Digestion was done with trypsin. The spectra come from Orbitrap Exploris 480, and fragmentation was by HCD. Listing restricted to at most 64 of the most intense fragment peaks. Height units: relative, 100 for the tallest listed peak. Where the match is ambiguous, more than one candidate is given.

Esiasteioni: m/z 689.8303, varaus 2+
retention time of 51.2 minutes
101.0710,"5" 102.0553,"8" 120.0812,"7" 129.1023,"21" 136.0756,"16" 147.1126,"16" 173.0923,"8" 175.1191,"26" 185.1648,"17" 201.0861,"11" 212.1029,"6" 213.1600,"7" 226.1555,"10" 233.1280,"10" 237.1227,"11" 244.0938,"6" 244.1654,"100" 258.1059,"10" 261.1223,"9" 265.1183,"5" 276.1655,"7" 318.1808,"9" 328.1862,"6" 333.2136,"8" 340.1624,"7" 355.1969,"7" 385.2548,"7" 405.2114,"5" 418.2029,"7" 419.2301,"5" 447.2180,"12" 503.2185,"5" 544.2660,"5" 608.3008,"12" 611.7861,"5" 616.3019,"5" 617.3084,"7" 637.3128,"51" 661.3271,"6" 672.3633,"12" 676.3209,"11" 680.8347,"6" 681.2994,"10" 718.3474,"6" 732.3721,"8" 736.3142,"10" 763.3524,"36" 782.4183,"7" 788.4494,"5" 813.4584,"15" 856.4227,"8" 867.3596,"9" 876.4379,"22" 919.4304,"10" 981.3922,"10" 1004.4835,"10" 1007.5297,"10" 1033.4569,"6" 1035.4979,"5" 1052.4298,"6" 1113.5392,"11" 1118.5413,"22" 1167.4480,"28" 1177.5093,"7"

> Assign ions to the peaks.
175.1191 = y1 +R | 676.3209 = y6 | 763.3524 = y7 +S | 876.4379 = y8 +L | 1004.4835 = y9 +Q | 1118.5413 = y10 +N | 608.3008 = y11 2+ +P | 261.1223 = b2 +YP | 503.2185 = b4 +NQ | 616.3019 = b5 +L | 544.2660 = y4-H2O | 233.1280 = a2 | 680.8347 = parent-H2O 2+ | 340.1624 = int(PNQ) | 101.0710 = imm. Q | 136.0756 = imm. Y

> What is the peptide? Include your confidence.
1) YPNQLSGGMQQR, very strong
Apparently also in the isolation window: LVDANMEEESSR [z=2] - 213.1600 = b2 | 328.1862 = b3 | 736.3142 = y6 | 981.3922 = y8 | 1052.4298 = y9